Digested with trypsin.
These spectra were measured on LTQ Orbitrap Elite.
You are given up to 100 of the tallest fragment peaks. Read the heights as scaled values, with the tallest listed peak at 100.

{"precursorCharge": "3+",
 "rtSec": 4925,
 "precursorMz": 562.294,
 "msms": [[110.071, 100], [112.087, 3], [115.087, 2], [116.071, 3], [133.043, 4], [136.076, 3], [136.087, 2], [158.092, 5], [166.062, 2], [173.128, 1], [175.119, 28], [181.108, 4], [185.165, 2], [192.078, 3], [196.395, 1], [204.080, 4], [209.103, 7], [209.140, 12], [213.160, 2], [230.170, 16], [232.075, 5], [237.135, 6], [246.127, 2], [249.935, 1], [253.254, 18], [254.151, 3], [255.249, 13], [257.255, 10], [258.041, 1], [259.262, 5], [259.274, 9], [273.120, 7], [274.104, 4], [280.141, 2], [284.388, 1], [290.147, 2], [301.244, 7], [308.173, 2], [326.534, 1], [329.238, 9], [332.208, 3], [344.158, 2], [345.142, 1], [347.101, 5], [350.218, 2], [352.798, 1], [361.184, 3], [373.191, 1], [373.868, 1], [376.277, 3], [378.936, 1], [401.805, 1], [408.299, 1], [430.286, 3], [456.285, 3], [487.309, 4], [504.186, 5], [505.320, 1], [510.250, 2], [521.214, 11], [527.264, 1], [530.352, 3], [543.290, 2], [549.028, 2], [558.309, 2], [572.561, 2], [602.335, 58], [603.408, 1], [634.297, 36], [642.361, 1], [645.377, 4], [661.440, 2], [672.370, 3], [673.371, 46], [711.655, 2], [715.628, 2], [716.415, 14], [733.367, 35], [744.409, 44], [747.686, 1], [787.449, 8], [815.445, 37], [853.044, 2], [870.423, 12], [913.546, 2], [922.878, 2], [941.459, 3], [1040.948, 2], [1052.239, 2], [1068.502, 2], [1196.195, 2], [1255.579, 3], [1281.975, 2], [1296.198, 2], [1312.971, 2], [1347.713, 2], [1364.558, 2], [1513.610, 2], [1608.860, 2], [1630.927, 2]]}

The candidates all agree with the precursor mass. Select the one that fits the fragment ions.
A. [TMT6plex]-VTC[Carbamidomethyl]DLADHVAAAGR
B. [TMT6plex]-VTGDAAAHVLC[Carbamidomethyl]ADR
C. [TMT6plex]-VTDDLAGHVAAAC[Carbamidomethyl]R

B; [TMT6plex]-VTGDAAAHVLC[Carbamidomethyl]ADR. Compare the matched b and y ions: 4 for A, 16 for B and 4 for C.

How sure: near certain
Fragment ions: 110.071 [Imm-H], 112.087 [Imm-R-NH3], 133.043 [Imm-C(cam)], 158.092 [y1-NH3], 175.119 [y1], 181.108 [int AH-CO], 185.165 [int VL-CO], 204.080 [int C[Carbamidomethyl]A-CO], 209.103 [int AH], 209.140 [int HV-CO], 213.160 [int VL], 230.170 [intact tag], 232.075 [int C[Carbamidomethyl]A], 237.135 [int HV], 273.120 [y2-NH3], 274.104 [int TGD], 280.141 [int AAH], 290.147 [y2], 301.244 [a1], 308.173 [int AHV], 329.238 [b1], 344.158 [y3-NH3], 345.142 [int TGDA], 347.101 [int C[Carbamidomethyl]AD], 350.218 [int HVL], 361.184 [y3], 373.191 [int VLC[Carbamidomethyl]], 430.286 [b2], 487.309 [b3], 504.186 [y4-NH3], 510.250 [int HVLC[Carbamidomethyl]], 521.214 [y4], 602.335 [b4], 634.297 [y5], 645.377 [a5], 673.371 [b5], 716.415 [a6], 733.367 [y6], 744.409 [b6], 787.449 [a7], 815.445 [b7], 870.423 [y7], 941.459 [y8], 1255.579 [y12]